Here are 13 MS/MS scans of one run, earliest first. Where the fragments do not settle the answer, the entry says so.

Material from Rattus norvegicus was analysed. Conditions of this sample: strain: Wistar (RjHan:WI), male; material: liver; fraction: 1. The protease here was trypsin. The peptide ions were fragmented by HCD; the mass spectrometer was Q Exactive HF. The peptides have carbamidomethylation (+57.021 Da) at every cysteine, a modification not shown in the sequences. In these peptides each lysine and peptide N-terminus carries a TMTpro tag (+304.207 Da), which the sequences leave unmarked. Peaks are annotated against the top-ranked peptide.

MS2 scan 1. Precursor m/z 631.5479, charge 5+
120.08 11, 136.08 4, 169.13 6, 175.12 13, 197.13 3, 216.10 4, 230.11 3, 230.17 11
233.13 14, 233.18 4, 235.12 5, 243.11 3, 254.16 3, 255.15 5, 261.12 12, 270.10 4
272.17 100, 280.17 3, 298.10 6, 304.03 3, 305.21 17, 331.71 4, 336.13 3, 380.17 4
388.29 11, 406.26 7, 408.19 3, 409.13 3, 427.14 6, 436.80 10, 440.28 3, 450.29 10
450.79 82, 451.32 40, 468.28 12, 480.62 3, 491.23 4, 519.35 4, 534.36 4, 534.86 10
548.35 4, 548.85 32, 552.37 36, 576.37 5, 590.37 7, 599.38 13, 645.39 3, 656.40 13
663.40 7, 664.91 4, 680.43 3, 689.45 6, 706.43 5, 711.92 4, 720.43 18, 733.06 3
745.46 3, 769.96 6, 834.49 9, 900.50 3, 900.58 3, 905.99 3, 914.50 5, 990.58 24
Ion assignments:
- b(2)^2+, 450.79
- y(1), 451.32
- y(2), 552.37
- b(4)^2+, 548.85
- b(7)^2+, 720.43
- intact tag, 305.21
- internal PY-CO, 233.13
- b(5)^2+, 599.38
- b(6)^2+, 656.40
- b(1), 468.28
- internal PY, 261.12
- imm(F), 120.08
- b(9)^2+, 834.49
- y(3)-NH3, 663.40
- b(5)-H2O^2+, 590.37
- internal ECH, 427.14
- b(8)^2+, 769.96
- internal PV-CO, 169.13
- internal CH, 298.10
- b(10)^2+, 914.50
- internal HP, 235.12
- internal TN, 216.10
- y(2)-H2O, 534.36
- y(3)-H2O^2+, 331.71
- b(7)-NH3^2+, 711.92
- imm(Y), 136.08
- internal CH-CO, 270.10
- a(1), 440.28
- internal ECH-H2O, 409.13
- internal NQ, 243.11
- internal PV, 197.13
- internal PYF, 408.19
- internal TQ, 230.11
- b(2), 900.58
- b(10)-NH3^2+, 905.99
- y(3), 680.43
Top candidate: YKPVTNQVECHPYFTQTK isolated at M+1, confident, 99%
Elemental formula: C125[13C]21H225N29[15N]6O39S | Protein: Aldo-keto reductase family 1 member D1 (Akr1d1, P31210) | Taxon: Rattus norvegicus | Neutral mass: 3152.703 Da (M+1 peak)

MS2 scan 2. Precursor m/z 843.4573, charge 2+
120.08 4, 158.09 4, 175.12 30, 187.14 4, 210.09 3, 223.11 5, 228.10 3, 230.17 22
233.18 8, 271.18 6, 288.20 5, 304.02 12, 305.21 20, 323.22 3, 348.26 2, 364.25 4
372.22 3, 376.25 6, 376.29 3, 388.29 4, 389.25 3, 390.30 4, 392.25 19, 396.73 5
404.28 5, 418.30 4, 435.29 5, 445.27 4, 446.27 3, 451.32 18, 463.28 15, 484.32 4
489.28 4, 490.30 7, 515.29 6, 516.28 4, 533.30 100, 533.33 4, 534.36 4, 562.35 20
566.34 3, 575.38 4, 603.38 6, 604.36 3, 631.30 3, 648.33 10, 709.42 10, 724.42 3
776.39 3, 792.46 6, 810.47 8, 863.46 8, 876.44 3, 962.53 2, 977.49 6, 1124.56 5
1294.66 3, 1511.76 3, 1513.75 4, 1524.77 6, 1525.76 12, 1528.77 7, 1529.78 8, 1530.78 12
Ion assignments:
- y(5), 533.30
- y(1), 175.12
- intact tag, 305.21
- b(3), 562.35
- b(1), 392.25
- b(2), 463.28
- y(6), 648.33
- b(4), 709.42
- b(5), 810.47
- y(2)-NH3, 271.18
- y(5)-H2O, 515.29
- b(5)-H2O, 792.46
- y(9), 977.49
- y(10), 1124.56
- a(2), 435.29
- y(2), 288.20
- y(1)-NH3, 158.09
- y(5)-NH3, 516.28
- imm(F), 120.08
- a(1), 364.25
- b(2)-H2O, 445.27
- a(3), 534.36
- y(12), 1294.66
- y(6)-NH3, 631.30
- y(3)-NH3, 372.22
- y(8), 876.44
- y(3), 389.25
Top candidate: SAVFTVEN[+0.9840]GSTIR, confident, 99%
Elemental formula: C67[13C]7H121N17[15N]2O25 | Precursor mass error: +2.6 ppm | Protein: Kynurenine/alpha-aminoadipate aminotransferase, mitochondrial (Aadat, Q64602) | Taxon: Rattus norvegicus | Neutral mass: 1684.900 Da

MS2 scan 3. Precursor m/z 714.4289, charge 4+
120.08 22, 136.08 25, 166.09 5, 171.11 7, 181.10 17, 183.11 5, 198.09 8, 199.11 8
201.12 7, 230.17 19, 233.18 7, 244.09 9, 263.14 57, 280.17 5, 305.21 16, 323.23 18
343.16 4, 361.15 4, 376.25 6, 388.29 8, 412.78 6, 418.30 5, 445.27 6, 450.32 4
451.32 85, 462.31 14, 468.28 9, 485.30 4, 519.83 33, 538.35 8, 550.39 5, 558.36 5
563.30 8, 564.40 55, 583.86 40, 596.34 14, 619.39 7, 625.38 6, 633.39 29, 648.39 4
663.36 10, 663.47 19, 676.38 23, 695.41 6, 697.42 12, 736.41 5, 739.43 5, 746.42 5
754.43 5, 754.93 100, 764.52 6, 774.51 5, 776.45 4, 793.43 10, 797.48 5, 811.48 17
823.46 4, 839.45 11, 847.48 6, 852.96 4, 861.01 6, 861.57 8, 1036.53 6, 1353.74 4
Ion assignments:
- b(8)^2+, 754.93
- y(1), 451.32
- y(2), 564.40
- b(5)^2+, 583.86
- b(4)^2+, 519.83
- b(6)^2+, 633.39
- y(3), 663.47
- internal PT-H2O, 181.10
- b(9)^2+, 811.48
- intact tag, 305.21
- b(3)^2+, 462.31
- b(7)^2+, 697.42
- internal DQ, 244.09
- internal PT, 199.11
- y(5), 861.57
- internal PT-CO, 171.11
- internal VT, 201.12
- b(10)^2+, 861.01
- y(4), 764.52
- b(2)^2+, 412.78
- internal VT-H2O, 183.11
- b(8)-NH3^2+, 746.42
- internal VDQ, 343.16
Top candidate: SKVDQVQDIVTGNPTVIK isolated at M+1, confident, 99%
Elemental formula: C108[13C]21H220N26[15N]6O38 | Protein: IQ motif containing GTPase activating protein 2 (Iqgap2, A0A8I6AM38) | Taxon: Rattus norvegicus | Neutral mass: 2853.686 Da (M+1 peak)

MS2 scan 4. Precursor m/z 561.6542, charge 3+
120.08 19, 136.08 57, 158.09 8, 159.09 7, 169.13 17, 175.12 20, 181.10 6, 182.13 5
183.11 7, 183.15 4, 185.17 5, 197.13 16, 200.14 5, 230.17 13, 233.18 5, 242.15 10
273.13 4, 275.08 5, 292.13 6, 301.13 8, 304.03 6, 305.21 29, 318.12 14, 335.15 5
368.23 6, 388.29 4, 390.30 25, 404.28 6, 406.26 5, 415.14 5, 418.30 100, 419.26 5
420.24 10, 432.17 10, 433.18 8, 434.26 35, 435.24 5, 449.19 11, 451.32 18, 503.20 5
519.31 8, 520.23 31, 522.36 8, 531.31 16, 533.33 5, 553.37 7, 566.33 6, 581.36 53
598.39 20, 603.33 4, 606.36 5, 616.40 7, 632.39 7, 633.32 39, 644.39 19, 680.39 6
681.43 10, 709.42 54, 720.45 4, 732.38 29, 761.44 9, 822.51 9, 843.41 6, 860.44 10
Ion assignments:
- b(1), 418.30
- imm(Y), 136.08
- b(3), 709.42
- b(2), 581.36
- y(5), 633.32
- y(4), 520.23
- intact tag, 305.21
- y(6), 732.38
- a(1), 390.30
- y(1), 175.12
- y(2)-NH3, 318.12
- y(3), 449.19
- y(7), 860.44
- y(3)-NH3, 432.17
- internal QL, 242.15
- a(3), 681.43
- b(4), 822.51
- y(1)-NH3, 158.09
- a(2), 553.37
- y(7)-NH3, 843.41
- internal YQ, 292.13
- y(2), 335.15
- y(4)-NH3, 503.20
- internal NC, 275.08
Top candidate: IYQLQVLANCR isolated at M+1, confident, 99%
Elemental formula: C68[13C]7H125N19[15N]2O20S | Protein: Serine hydroxymethyltransferase (Shmt1, Q6TXG7) | Taxon: Rattus norvegicus | Neutral mass: 1681.941 Da (M+1 peak)

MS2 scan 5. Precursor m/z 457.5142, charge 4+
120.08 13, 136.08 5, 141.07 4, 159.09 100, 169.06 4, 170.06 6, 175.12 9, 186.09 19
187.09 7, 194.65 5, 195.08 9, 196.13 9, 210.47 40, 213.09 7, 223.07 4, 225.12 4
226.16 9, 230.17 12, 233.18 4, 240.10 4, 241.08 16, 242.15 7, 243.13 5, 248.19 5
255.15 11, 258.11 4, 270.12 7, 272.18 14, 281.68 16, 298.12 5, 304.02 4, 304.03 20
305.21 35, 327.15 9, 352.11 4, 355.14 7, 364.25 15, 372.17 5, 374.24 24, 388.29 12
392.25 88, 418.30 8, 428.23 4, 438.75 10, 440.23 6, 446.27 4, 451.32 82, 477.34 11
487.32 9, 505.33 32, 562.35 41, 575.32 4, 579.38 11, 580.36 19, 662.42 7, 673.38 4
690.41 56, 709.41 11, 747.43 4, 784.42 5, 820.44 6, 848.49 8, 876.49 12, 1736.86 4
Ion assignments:
- imm(W), 159.09
- b(1), 392.25
- y(1), 451.32
- b(4), 690.41
- b(3), 562.35
- intact tag, 305.21
- b(2), 505.33
- internal GQ, 186.09
- y(2), 580.36
- y(2)-H2O^2+, 281.68
- a(1), 364.25
- b(5), 876.49
- y(3), 709.41
- a(2), 477.34
- b(2)-H2O, 487.32
- y(1)^2+, 226.16
- a(5), 848.49
- internal LQ, 242.15
- a(4), 662.42
- y(4)-NH3, 820.44
- internal GQW, 372.17
- internal QE, 258.11
- b(4)-NH3, 673.38
- internal QE-H2O, 240.10
- internal QWL, 428.23
Top candidate: SLGQWLQEEK isolated at M+1, confident, 99%
Elemental formula: C70[13C]14H134N16[15N]4O24 | Protein: Carbamoyl-phosphate synthase [ammonia], mitochondrial (Cps1, P07756) | Taxon: Rattus norvegicus | Neutral mass: 1826.028 Da (M+1 peak)

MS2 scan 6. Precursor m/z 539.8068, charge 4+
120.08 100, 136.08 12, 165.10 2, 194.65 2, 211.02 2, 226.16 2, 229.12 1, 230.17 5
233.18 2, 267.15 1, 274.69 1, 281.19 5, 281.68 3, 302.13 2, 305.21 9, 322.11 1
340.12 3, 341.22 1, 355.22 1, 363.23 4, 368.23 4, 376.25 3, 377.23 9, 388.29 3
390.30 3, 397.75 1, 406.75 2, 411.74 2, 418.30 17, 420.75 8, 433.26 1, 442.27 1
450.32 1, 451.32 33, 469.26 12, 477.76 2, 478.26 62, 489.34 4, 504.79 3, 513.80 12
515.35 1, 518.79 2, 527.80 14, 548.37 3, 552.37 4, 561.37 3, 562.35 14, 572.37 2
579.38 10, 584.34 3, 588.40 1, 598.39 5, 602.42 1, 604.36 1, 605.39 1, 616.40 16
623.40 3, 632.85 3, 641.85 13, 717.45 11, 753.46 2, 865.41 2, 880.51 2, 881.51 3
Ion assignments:
- imm(F), 120.08
- b(6)^2+, 478.26
- y(1), 451.32
- b(1), 418.30
- b(3), 616.40
- b(7)^2+, 527.80
- y(2)-NH3, 562.35
- b(9)^2+, 641.85
- b(6)-H2O^2+, 469.26
- y(2), 579.38
- intact tag, 305.21
- b(4)^2+, 377.23
- b(5)^2+, 420.75
- b(3)-H2O, 598.39
- b(4)-H2O^2+, 368.23
- b(8)^2+, 584.34
- a(1), 390.30
- internal HSD, 340.12
- y(2)-NH3^2+, 281.68
- b(9)-H2O^2+, 632.85
- y(2)-H2O, 561.37
- b(7)-H2O^2+, 518.79
- y(1)^2+, 226.16
- b(4), 753.46
- internal SDV, 302.13
- b(5)-H2O^2+, 411.74
- internal LD, 229.12
- a(3), 588.40
- b(2), 515.35
- internal HSD-H2O, 322.11
Top candidate: LPTHSDVLDFFQK isolated at M+1, confident, 99%
Elemental formula: C88[13C]14H157N19[15N]4O27 | Protein: Kynurenine 3-monooxygenase (Kmo, O88867) | Taxon: Rattus norvegicus | Neutral mass: 2155.198 Da (M+1 peak)

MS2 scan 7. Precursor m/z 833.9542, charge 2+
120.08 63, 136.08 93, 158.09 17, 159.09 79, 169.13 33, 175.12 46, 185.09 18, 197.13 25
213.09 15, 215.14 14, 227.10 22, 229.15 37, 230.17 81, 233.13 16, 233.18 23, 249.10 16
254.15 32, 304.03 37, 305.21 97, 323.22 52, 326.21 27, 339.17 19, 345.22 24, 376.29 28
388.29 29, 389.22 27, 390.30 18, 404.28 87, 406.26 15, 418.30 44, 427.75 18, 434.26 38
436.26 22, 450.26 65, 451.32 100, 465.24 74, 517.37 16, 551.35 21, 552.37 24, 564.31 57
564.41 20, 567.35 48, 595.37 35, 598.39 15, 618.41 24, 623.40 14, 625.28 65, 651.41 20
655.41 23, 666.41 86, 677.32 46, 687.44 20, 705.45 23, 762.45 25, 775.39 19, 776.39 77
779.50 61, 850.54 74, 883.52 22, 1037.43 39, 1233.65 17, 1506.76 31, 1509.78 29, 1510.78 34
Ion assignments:
- intact tag, 305.21
- y(1), 175.12
- b(1), 434.26
- y(3), 345.22
- y(1)-NH3, 158.09
- a(1), 406.26
Top candidate: EVCLCLLELGR isolated at M+1, unlikely, 35%; else MQLCARAWGLR isolated at M+1, unlikely, 15%; else none of these, possible, 50%
More than one sequence is compatible with the scan.
Neutral mass: 1665.894 Da (M+1 peak)

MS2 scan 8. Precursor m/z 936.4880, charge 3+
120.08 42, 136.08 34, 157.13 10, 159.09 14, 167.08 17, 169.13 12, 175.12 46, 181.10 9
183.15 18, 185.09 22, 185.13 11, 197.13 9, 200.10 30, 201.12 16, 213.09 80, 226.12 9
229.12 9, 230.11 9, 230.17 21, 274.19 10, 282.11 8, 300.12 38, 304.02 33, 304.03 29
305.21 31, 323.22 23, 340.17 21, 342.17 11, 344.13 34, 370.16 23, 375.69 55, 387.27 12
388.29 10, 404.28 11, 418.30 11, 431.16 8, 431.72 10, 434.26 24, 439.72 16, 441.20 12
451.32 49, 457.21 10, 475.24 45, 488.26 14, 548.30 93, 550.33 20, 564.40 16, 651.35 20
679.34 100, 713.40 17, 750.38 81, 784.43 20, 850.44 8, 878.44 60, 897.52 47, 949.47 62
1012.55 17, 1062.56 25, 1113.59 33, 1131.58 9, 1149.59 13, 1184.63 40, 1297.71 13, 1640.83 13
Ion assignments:
- b(3), 679.34
- b(2), 548.30
- b(4), 750.38
- internal PD, 213.09
- b(6), 949.47
- b(5), 878.44
- y(7), 897.52
- y(1), 175.12
- y(10), 1184.63
- internal SPD, 300.12
- imm(Y), 136.08
- y(9), 1113.59
- intact tag, 305.21
- internal AQ, 200.10
- b(7), 1062.56
- b(1), 434.26
- internal SP, 185.09
- a(3), 651.35
- y(4), 550.33
- y(6), 784.43
- y(8), 1012.55
- y(5), 713.40
- internal SP-H2O, 167.08
- internal LS, 201.12
- y(11), 1297.71
- b(8), 1149.59
- y(3), 387.27
- internal AL, 185.13
- internal AL-CO, 157.13
- y(2), 274.19
- b(8)-H2O, 1131.58
- internal DL, 229.12
- a(5), 850.44
- internal SPD-H2O, 282.11
Top candidate: ENMAQALSPDM[+15.9949]LATDLAYYLVR isolated at M+2, probable, 90%
Elemental formula: C117[13C]7H198N28[15N]2O39S2 | Protein: Argininosuccinate lyase (Asl, P20673) | Taxon: Rattus norvegicus | Neutral mass: 2806.442 Da (M+2 peak)

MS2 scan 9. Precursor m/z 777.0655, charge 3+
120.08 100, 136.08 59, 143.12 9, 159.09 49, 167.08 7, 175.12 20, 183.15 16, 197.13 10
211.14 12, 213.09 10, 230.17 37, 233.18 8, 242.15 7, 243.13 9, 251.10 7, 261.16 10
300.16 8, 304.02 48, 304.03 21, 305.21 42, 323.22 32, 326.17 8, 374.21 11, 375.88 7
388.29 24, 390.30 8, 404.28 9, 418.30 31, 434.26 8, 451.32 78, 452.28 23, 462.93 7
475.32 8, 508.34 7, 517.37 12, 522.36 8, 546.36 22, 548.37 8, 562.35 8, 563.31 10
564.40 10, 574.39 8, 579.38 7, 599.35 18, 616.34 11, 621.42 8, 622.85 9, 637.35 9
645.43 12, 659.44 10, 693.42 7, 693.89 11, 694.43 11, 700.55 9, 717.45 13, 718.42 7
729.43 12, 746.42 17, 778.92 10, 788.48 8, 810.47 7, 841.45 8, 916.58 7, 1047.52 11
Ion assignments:
- imm(F), 120.08
- imm(Y), 136.08
- imm(W), 159.09
- intact tag, 305.21
- b(1), 452.28
- y(1), 175.12
- b(2), 599.35
- b(3), 746.42
- y(6), 729.43
- y(3), 374.21
- b(5), 1047.52
- y(5), 616.34
- a(3), 718.42
Top candidate: FFFWDYGNAFLLEAQR isolated at M+1, probable, 85%; else none of these, unlikely, 15%
Elemental formula: C108[13C]7H155N23[15N]2O27 | Protein: Urocanate hydratase (Uroc1, D3ZIC2) | Taxon: Rattus norvegicus | Neutral mass: 2328.175 Da (M+1 peak)

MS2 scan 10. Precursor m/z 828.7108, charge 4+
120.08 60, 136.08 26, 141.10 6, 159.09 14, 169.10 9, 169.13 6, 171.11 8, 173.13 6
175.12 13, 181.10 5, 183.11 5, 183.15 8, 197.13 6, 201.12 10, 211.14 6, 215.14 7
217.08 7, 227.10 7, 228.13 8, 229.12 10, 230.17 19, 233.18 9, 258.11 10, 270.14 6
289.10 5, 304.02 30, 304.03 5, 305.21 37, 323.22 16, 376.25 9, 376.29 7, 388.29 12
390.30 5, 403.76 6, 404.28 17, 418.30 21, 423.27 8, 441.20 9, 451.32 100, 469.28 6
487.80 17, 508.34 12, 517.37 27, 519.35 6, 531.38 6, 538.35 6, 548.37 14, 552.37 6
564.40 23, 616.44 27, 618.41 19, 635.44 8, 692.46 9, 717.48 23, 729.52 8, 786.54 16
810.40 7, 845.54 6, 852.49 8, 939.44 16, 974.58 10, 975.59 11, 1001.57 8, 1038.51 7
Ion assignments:
- intact tag, 305.21
- b(2), 517.37
- b(3), 616.44
- b(1), 404.28
- b(5), 786.54
- y(1), 175.12
- b(4), 729.52
- y(9), 1001.57
- a(1), 376.29
Top candidate: VLVIGLGNSGCDIAAELSHVAQQVIISSR isolated at M+1, probable, 85%; else none of these, unlikely, 15%
Elemental formula: C137[13C]7H245N39[15N]2O45S | Protein: Flavin-containing monooxygenase 3 (Fmo3, Q9EQ76) | Taxon: Rattus norvegicus | Neutral mass: 3310.814 Da (M+1 peak)

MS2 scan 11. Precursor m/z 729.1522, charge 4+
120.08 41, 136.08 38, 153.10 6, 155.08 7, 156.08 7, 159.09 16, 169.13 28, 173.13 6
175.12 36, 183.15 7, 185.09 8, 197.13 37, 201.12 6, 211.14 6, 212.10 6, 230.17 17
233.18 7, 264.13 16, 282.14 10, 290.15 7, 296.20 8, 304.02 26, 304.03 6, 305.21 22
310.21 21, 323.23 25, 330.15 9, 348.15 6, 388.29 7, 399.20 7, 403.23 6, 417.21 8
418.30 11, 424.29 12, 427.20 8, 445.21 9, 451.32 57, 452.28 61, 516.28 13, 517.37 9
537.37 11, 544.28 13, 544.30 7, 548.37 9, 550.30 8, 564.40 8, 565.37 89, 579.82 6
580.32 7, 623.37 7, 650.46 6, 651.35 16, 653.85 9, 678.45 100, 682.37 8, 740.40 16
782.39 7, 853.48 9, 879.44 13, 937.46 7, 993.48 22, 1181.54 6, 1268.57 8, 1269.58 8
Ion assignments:
- b(3), 678.45
- b(2), 565.37
- b(1), 452.28
- imm(F), 120.08
- imm(Y), 136.08
- internal VP, 197.13
- y(1), 175.12
- internal VP-CO, 169.13
- intact tag, 305.21
- y(9), 993.48
- internal PVI, 310.21
- internal PPS-H2O, 264.13
- y(5), 651.35
- y(7), 879.44
- internal PPSYV, 544.28
- a(1), 424.29
- a(2), 537.37
- internal PPS, 282.14
- internal PMT, 330.15
- internal PPSY, 445.21
- y(4), 550.30
- internal VPV, 296.20
- y(12) M+1, 1269.58
- internal PS, 185.09
- y(12), 1268.57
- internal GP, 155.08
- y(2), 290.15
- y(6), 782.39
- internal LP-CO, 183.15
- y(11), 1181.54
- internal GGP, 212.10
- internal PSY, 348.15
- a(3), 650.46
- y(3), 403.23
- internal LS-CO, 173.13
- internal LP, 211.14
- internal LS, 201.12
Top candidate: FILPPSYVPVILSGMGGPMTFIDR isolated at M+2, confident, 99%
Elemental formula: C131[13C]7H216N28[15N]2O34S2 | Neutral mass: 2912.580 Da (M+2 peak)

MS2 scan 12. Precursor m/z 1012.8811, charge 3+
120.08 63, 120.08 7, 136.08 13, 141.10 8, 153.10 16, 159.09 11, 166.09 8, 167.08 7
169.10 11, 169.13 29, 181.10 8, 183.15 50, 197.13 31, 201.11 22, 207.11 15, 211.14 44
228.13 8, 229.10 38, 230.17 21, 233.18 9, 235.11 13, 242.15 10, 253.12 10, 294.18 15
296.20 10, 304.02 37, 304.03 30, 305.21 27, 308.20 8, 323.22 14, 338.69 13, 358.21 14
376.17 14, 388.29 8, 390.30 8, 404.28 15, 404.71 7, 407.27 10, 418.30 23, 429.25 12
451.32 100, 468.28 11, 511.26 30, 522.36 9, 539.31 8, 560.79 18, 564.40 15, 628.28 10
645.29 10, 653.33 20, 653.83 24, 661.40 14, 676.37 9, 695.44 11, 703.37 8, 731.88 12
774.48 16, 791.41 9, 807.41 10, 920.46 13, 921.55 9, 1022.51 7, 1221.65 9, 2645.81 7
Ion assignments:
- y(1), 451.32
- imm(F), 120.08
- intact tag, 305.21
- b(1), 418.30
- b(4), 774.48
- y(2), 564.40
- b(3), 661.40
- y(3), 695.44
- imm(W), 159.09
- b(5), 921.55
- b(8), 1221.65
- a(1), 390.30
Top candidate: IWGLFDGQTPVFAIM[+15.9949]DTEMIK, possible, 55%; else IWGLFDGQMPLFAITDTEMIK isolated at M+2, unlikely, 15%; else none of these, unlikely, 30%
More than one sequence is compatible with the scan.
Neutral mass: 3035.621 Da

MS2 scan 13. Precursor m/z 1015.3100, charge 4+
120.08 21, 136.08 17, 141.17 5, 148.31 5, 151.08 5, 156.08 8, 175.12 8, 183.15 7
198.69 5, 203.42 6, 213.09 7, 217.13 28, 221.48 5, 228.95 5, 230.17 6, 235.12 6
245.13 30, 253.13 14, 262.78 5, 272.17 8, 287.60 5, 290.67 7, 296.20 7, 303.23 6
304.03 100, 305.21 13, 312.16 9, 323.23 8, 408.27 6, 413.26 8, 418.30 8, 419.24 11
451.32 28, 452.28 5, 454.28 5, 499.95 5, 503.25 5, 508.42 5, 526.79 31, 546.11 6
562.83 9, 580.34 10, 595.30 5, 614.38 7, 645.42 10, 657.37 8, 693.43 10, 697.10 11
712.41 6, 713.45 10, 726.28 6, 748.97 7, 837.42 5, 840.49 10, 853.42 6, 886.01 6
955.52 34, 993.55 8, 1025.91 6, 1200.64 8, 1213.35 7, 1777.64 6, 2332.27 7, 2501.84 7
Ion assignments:
- b(5), 955.52
- imm(F), 120.08
- imm(Y), 136.08
- intact tag, 305.21
- y(3), 419.24
- b(3), 693.43
- b(4), 840.49
- b(2), 580.34
- y(8), 993.55
- y(2), 272.17
- y(1), 175.12
- b(1), 452.28
- internal PIYE, 503.25
Top candidate: FQIFDPFLLSVVLFPFLTPIYEMLNFSIFPR isolated at M+3, probable, 90%
Elemental formula: C197[13C]7H297N37[15N]2O45S | Protein: Cytochrome P450 3A18 (Cyp3a18, Q64581) | Taxon: Rattus norvegicus | Neutral mass: 4057.211 Da (M+3 peak)